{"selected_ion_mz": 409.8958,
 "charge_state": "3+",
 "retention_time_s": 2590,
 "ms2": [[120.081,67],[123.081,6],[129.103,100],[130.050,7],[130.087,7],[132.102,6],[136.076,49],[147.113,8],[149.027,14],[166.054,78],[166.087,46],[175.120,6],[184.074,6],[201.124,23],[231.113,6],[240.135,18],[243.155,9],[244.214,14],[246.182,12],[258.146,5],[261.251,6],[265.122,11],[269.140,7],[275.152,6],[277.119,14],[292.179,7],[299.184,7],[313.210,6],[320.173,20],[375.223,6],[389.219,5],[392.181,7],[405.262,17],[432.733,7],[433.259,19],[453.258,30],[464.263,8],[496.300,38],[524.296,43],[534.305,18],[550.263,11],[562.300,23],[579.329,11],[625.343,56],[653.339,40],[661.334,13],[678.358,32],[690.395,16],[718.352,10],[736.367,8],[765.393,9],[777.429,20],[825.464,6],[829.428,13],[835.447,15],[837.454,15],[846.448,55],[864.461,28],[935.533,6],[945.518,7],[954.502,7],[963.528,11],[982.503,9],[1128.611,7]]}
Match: RYLEKYEKV
Probability correct: 99%
PTMs: none
Elemental formula: C57H90N14O16
Calculated monoisotopic mass: 1226.6659 Da
Precursor mass error: -0.3 ppm
Explained intensity: 18%
Cleavages seen: 6 of 8
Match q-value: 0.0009
Source protein: AT-rich interactive domain-containing protein 2 (ARID2, Q68CP9)
Location: 95-103
Organism: Homo sapiens
Residues whose order the peaks leave open: R1-Y2, K8-V9
Fragment annotation:
246.182  y2
375.223  y3
320.173  b2
433.259  b3
562.300  b4
690.395  b5
982.503  b7
835.447  b6-18
292.179  a2
405.262  a3
534.305  a4
954.502  a7
136.076  immonium Y

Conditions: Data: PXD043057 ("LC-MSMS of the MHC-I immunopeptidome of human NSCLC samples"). Organism(s): Homo sapiens. Experimental condition: material: lung tumor tissue; clinical group: non-small cell lung carcinoma; extract: MHC class I immunoprecipitation (W6/32), eluted peptides. Enzyme field: none; sample not digested. The peptides were measured on orbitrap.